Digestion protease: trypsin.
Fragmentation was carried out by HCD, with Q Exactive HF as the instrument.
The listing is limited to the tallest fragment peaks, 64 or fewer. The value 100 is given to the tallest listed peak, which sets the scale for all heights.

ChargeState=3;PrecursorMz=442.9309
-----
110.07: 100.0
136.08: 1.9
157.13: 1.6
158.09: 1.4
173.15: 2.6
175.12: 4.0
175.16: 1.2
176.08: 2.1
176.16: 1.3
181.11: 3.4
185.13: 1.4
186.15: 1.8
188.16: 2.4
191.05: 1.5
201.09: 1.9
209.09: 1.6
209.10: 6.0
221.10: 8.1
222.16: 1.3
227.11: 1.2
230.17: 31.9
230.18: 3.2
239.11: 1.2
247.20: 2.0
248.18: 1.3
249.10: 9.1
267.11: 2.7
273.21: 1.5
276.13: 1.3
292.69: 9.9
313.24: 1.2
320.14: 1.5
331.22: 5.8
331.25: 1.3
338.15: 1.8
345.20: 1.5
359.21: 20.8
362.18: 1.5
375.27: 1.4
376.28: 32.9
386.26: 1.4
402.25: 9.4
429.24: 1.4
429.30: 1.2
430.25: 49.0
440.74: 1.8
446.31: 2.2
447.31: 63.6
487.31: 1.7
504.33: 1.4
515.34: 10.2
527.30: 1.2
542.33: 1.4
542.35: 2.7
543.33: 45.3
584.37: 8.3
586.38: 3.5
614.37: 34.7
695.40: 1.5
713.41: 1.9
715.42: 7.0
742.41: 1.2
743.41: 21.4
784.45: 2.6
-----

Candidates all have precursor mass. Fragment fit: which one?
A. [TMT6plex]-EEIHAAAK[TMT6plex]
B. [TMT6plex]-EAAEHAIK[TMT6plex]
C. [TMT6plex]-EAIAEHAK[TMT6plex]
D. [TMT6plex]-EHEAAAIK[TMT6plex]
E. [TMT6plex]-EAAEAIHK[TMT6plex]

Answer: C, [TMT6plex]-EAIAEHAK[TMT6plex].

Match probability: 99%
Fragment annotation:
mz,ion
110.07,imm. H
157.13,internal AI-CO
181.11,internal HA-CO
185.13,internal AI
201.09,internal AE
209.10,internal HA
230.17,tag ion
239.11,internal EH-CO
249.10,internal EH-H2O
267.11,internal EH
292.69,y3++
320.14,internal AEH-H2O
331.22,a1
338.15,internal AEH
359.21,b1
376.28,y1
402.25,a2
429.30,y2-H2O
430.25,b2
440.74,b6++
447.31,y2
515.34,a3
543.33,b3
584.37,y3
586.38,a4
614.37,b4
695.40,y4-H2O
713.41,y4
715.42,a5
743.41,b5
784.45,y5